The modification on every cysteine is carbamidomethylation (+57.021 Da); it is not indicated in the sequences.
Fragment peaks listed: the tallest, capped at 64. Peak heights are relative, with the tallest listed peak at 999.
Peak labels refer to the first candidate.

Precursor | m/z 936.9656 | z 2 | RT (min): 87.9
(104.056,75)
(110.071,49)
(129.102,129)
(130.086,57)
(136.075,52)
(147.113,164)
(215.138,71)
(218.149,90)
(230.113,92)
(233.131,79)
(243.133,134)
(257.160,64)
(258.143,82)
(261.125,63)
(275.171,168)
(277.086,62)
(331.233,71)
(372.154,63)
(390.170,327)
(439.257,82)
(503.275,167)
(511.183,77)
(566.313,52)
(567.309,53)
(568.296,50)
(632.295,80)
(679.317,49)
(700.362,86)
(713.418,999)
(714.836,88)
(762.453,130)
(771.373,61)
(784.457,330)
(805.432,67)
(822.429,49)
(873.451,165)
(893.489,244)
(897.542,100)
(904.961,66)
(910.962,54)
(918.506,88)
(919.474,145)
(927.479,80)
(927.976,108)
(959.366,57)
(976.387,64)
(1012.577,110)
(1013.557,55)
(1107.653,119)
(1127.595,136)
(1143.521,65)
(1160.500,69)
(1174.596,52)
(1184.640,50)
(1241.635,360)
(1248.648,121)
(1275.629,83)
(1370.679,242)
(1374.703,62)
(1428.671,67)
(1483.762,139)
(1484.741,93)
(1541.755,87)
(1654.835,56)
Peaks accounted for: y1 at 147.11, y2 at 275.17, y4 at 503.28, y6 at 713.42, y7 at 784.46, y8 at 897.54, y9 at 1012.58, y10 at 1127.60, y11 at 1241.64, y12 at 1370.68, b2 at 243.13, b3 at 390.17, b5 at 632.30, b8 at 976.39, b10 at 1160.50, y1-H2O at 129.10, y1-NH3 at 130.09, y2-H2O at 257.16, y2-NH3 at 258.14, b3-H2O at 372.15, b4-CH4SO at 439.26, b5-CH4SO at 568.30, b8-NH3 at 959.37, a2 at 215.14, p-CH4SO^2+ at 904.96, int M(ox)L-CO at 233.13, int M(ox)L at 261.13, int EM(ox) at 277.09, int PLIDQ at 567.31
Candidates, best first:
* IEM(ox)LENDDLAPLIDQK: 0.99
Elemental formula: C80H133N19O30S
Calculated monoisotopic mass: 1871.9186 Da
Matched intensity: 59%
Order not fixed by the main ion series: I1-E2, P11-L12, I13-D14

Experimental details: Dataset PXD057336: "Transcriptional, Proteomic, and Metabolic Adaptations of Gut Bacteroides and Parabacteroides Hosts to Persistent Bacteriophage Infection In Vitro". Proteins were digested with trypsin. Acquired on Orbitrap Exploris 480 with HCD.